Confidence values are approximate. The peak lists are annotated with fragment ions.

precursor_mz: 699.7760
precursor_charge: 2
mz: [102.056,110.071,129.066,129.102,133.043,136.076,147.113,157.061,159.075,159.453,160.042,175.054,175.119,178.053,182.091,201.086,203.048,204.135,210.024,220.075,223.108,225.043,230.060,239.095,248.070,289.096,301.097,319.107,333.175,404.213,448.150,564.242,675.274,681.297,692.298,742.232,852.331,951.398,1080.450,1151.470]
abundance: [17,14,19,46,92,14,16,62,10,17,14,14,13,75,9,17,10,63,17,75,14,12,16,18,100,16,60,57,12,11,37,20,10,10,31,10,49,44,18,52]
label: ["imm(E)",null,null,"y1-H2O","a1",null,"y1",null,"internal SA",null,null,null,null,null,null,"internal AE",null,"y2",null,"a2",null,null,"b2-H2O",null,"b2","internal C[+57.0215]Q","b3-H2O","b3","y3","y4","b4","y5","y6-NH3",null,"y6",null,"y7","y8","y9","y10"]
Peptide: C[+57.0215]SAEVC[+57.0215]QC[+57.0215]AEGK
Probability correct: 99%
Modified residues: carbamidomethylation on C1, carbamidomethylation on C6 and carbamidomethylation on C8; Formula: C52H87N17O22S3; Calculated mass: 1397.5374 Da; Intensity explained: 72%; Backbone bonds with an ion: 10 of 11; Cleavage: one end was not made by the enzyme

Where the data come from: Source species: Homo sapiens. Proteins were digested with trypsin. Instrument | Q Exactive. The peak lists were processed by MaxQuant, which moves fragments of known charge to their 1+ m/z.